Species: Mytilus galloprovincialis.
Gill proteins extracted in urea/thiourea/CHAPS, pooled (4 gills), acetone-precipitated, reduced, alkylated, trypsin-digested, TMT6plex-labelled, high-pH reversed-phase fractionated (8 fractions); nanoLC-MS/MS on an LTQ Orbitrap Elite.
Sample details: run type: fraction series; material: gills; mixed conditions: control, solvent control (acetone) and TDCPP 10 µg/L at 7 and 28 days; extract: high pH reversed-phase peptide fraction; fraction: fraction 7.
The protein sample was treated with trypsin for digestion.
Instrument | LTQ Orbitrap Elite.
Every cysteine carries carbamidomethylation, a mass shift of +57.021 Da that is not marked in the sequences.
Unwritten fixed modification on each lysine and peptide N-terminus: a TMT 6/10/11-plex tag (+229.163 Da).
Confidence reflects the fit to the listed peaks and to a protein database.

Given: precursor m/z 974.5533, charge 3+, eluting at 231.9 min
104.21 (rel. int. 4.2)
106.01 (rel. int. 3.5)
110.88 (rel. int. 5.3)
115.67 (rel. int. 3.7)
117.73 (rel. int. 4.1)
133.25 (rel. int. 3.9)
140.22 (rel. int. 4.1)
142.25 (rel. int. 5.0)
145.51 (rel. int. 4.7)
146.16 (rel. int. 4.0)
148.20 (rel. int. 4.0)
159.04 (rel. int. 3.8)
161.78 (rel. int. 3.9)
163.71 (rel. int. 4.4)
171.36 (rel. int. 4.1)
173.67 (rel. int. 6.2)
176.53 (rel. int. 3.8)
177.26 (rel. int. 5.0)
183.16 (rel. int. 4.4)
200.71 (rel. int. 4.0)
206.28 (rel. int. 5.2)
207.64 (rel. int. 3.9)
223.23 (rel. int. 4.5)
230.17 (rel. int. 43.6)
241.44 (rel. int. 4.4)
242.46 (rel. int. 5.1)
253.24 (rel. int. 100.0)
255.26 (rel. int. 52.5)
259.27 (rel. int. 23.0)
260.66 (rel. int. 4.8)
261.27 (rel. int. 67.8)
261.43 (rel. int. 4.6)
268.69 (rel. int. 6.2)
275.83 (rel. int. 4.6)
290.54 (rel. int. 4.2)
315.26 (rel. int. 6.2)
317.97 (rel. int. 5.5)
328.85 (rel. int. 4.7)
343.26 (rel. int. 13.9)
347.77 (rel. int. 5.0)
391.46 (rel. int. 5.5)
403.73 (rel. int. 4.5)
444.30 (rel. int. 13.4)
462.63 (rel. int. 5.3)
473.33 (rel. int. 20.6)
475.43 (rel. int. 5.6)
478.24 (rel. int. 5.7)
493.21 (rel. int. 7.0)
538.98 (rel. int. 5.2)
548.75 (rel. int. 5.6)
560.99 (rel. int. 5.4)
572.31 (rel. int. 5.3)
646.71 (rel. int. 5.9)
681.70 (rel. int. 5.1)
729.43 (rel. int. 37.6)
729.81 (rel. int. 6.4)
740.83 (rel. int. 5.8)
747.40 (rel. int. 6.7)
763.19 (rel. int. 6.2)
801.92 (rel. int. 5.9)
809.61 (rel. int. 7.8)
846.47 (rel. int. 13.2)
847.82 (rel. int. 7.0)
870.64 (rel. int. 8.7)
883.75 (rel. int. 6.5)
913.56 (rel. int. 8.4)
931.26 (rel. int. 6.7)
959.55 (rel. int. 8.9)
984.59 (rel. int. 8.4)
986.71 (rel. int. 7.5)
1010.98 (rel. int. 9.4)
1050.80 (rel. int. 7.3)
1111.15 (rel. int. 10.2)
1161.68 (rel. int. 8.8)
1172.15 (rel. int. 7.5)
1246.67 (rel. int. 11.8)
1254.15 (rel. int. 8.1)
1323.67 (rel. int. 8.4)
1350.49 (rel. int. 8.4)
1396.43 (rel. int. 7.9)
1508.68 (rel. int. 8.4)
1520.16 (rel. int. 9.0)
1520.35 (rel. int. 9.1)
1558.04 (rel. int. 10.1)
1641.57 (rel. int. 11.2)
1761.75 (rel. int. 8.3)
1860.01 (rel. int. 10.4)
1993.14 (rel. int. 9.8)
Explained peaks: 473.33 (y_2 +PK), 747.40 (y_4 +CN), 846.47 (y_5 +V), 959.55 (y_6 +L), 343.26 (b_1 +L), 444.30 (b_2 +T), 729.43 (b_5 +VAD), 913.56 (b_7 +LA), 984.59 (b_8 +A), 1246.67 (b_10 +FD), 315.26 (a_1), 230.17 (cleaved tag)
Interpretation: LTVADLAAFDMLDKLVCNPK - firm
Elemental formula: C123[13C]12H224N27[15N]3O36S2 | Error: +0.2 ppm | Protein match: Prostaglandin-H2 D-isomerase / glutathione transferase (MGAL_10B026013, A0A8B6DV09) | Residues: 152-171 | Protein's organism: Mytilus galloprovincialis | Residues whose order the peaks leave open: V3-D5, L6-A7, F9-D10, M11-K14, C17-N18, P19-K20